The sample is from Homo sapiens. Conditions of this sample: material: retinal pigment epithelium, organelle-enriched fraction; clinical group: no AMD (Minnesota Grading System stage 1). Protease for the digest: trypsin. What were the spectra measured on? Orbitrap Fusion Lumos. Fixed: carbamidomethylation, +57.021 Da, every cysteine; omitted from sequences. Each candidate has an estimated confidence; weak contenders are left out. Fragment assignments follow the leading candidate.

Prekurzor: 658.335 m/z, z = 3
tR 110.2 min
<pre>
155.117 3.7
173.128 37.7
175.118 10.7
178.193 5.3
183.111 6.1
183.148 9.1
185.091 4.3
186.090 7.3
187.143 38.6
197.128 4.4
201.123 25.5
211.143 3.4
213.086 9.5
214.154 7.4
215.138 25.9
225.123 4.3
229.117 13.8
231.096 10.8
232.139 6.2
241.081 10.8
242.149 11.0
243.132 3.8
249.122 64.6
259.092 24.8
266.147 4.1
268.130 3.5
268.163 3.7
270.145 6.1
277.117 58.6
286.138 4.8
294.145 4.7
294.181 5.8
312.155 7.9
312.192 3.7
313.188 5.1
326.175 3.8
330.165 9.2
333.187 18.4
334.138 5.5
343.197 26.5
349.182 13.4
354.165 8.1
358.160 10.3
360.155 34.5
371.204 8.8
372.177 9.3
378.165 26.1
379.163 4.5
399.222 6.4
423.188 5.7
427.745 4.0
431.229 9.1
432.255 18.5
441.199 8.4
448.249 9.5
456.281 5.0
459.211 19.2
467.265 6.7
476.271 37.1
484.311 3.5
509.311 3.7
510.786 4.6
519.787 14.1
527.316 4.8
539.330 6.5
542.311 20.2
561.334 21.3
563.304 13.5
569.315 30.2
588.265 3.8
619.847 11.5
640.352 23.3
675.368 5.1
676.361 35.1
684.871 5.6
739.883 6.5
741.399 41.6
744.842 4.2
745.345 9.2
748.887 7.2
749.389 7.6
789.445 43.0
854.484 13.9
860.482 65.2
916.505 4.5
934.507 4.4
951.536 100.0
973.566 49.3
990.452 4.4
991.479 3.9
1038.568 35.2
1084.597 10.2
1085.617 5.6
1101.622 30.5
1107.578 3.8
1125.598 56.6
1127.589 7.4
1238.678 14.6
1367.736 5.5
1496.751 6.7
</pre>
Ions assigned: 175.118 = y1 +R; 232.139 = y2 +G; 333.187 = y3 +T; 432.255 = y4 +V; 569.315 = y5 +H; 640.352 = y6 +A; 741.399 = y7 +T; 371.204 = y7++; 854.484 = y8 +L; 427.745 = y8++; 951.536 = y9 +P; 476.271 = y9++; 1038.568 = y10 +S; 519.787 = y10++; 1125.598 = y11 +S; 563.304 = y11++; 1238.678 = y12 +L; 619.847 = y12++; 1367.736 = y13 +E; 748.887 = y14++ +E; 277.117 = b2 +FE; 378.165 = b3 +T; 934.507 = y9-NH3; 467.265 = y9-H2O++; 510.786 = y10-H2O++; 675.368 = y13-H2O++; 739.883 = y14-H2O++; 360.155 = b3-H2O; 588.265 = b5-H2O; 249.122 = a2; 173.128 = int(TV-CO); 183.111 = int(TV-H2O); 183.148 = int(PL-CO); 185.091 = int(SP); 187.143 = int(LT-CO); 197.128 = int(LT-H2O); 201.123 = int(TV); 211.143 = int(PL); 213.086 = int(ET-H2O); 215.138 = int(LT); 225.123 = int(EL-H2O); 229.117 = int(VE); 231.096 = int(ET); 241.081 = int(EE-H2O); 243.132 = int(EL); 259.092 = int(EE); 294.181 = int(PLT-H2O); 312.155 = int(ETV-H2O); 312.192 = int(PLT); 330.165 = int(ETV); 354.165 = int(EEL-H2O); 358.160 = int(VEE); 372.177 = int(EEL); 399.222 = int(SPLT); 459.211 = int(ETVE); 749.389 = y14++ isotope
Proposed peptides:
1. FETVEELSSPLTAHVTGR - high, 99%
Molecular formula: C86H137N23O30; Calculated mass: 1971.9902 Da; Matched intensity: 67%; Bonds covered: 16 of 17; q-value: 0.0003; Organism: Homo sapiens; Measured neutral mass: 1971.983 Da; Peptide ends: one end was not made by the enzyme; Order not shown by the fragments: F1-E2